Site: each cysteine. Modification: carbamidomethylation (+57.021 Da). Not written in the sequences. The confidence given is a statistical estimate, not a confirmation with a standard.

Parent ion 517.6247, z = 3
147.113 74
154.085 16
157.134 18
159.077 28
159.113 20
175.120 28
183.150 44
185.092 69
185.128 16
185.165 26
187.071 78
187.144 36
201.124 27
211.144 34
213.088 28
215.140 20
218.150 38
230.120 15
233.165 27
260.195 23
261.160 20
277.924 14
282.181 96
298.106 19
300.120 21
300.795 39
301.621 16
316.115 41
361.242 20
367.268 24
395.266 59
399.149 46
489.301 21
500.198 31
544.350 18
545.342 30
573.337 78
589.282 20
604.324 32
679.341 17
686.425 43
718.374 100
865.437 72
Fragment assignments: 147.113 (y1 +K); 260.195 (y2 +L); 361.242 (y3 +T); 489.301 (y4 +Q); 604.324 (y5 +D); 718.374 (y6 +N); 865.437 (y7 +F); 573.337 (b5); 686.425 (b6 +L); 545.342 (a5); 282.181 (int(PLA)); 395.266 (int(PLAL))
Proposed sequence: KYPLALFNDQTLK [0.99]
Modified residues: none
Elemental formula: C73H115N17O20
Calculated mass: 1549.8504 Da
Backbone bonds with an ion: 8 of 12
Observed mass: 1549.852 Da

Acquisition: Sample origin: Rattus norvegicus. Conditions of this sample: strain: Sprague-Dawley; material: liver; treatment: none (standard diet alone); dose: 0 mg/kg body weight; medium: standard diet; time: 12 weeks. Peptides were generated by digestion with trypsin. The instrument was Q Exactive, and the fragmentation method was HCD.